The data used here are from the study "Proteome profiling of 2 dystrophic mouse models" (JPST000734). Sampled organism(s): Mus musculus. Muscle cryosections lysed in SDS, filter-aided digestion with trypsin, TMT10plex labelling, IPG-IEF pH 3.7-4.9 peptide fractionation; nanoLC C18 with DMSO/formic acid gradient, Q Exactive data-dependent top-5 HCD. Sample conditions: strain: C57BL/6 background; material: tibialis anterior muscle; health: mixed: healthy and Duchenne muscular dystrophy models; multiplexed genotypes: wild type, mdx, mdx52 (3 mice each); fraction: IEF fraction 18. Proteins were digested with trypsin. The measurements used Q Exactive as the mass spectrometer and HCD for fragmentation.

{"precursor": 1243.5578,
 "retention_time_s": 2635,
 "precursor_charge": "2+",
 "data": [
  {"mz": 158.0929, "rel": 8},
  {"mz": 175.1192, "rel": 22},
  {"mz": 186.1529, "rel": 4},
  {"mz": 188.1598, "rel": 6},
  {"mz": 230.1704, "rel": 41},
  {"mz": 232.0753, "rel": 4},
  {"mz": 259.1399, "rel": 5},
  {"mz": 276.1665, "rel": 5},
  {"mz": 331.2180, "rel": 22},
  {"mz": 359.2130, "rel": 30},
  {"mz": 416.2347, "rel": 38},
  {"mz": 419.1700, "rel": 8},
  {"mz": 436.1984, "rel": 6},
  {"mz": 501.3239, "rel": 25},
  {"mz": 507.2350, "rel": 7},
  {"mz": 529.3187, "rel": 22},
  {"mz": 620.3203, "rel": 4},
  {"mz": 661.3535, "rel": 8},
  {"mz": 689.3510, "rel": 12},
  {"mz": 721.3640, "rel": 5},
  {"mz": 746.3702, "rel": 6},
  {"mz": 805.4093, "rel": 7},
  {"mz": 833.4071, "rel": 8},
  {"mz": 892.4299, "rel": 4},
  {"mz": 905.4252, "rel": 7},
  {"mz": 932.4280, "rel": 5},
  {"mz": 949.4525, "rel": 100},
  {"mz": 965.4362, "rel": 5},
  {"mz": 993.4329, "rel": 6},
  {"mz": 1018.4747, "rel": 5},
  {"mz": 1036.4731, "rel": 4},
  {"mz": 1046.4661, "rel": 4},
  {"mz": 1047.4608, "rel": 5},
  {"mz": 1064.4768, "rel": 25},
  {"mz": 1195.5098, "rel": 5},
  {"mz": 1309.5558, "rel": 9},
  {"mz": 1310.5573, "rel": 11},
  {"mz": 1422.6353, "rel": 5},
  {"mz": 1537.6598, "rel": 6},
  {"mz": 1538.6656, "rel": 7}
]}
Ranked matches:
- (tmt)-EGIC(cam)GSC(cam)AMNIN(deam)GGNTLAC(cam)TR (prob. 99%)
PTMs: a TMT 6/10/11-plex tag on the N-terminus, carbamidomethylation on C4, carbamidomethylation on C7, deamidation on N12 and carbamidomethylation on C19; Chemical formula: C94[13C]4H165N30[15N]O36S4; Explained intensity: 96%; Bonds covered: 19 of 20; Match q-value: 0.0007; Organism: Mus musculus; Measured neutral mass: 2485.101 Da; Stretches of unproven order: G14-N15
Ions assigned:
mz,ion
158.0929,y1-NH3
175.1192,y1
230.1704,cleaved tag
232.0753,int C(cam)A
259.1399,y2-NH3
276.1665,y2
331.2180,a1
359.2130,b1
416.2347,b2
419.1700,y3-NH3
436.1984,y3
501.3239,a3
507.2350,y4
529.3187,b3
620.3203,y5
661.3535,a4
689.3510,b4
721.3640,y6
746.3702,b5
805.4093,a6
833.4071,b6
892.4299,y8
932.4280,y9-NH3
949.4525,y9
965.4362,a7
993.4329,b7
1036.4731,a8
1046.4661,b8-H2O
1047.4608,y10-NH3
1064.4768,b8
1195.5098,b9
1309.5558,b10
1310.5573,b10+i
1422.6353,b11
1537.6598,b12
1538.6656,b12+i